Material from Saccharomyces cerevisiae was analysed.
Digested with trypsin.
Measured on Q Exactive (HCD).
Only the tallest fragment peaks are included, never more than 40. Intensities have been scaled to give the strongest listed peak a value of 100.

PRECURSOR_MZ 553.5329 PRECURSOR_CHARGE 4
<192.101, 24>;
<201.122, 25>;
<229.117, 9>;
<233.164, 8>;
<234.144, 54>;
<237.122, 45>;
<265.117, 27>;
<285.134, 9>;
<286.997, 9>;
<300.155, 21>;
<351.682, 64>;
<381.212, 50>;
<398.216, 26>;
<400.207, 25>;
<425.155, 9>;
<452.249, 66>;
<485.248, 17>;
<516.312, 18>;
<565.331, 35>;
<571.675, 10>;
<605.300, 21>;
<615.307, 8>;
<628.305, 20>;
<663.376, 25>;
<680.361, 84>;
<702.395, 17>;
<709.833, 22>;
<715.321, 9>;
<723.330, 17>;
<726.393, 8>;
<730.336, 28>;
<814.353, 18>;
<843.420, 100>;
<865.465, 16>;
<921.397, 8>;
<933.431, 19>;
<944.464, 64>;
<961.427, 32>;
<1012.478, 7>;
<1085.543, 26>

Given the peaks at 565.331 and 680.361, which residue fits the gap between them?
The separation is 115.030, consistent with aspartate (D) at residue mass 115.027.

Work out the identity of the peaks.
a2 (233.164); y2 (234.144); int. DLA (300.155); y3 (381.212); b3 (398.216); y4 (452.249); b4 (485.248); y5 (565.331); y16^3 (605.300); b11^2 (628.305); y6 (680.361); b12^2 (709.833); b6 (726.393); b9 (1012.478)

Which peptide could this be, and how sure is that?
IFHSLQGNDKDYIDLAFSK
Assignment confidence: 0.99
Competing matches: none in contention

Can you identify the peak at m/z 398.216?
The ion b3 accounts for m/z 398.216: the first 3 residues (IFH), charge 1+.

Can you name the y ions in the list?
y2, y3, y4, y5, y6 and y16.

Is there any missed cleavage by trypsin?
1, after K10.

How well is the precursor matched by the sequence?
Calculated m/z: 553.5325; error: +0.8 ppm.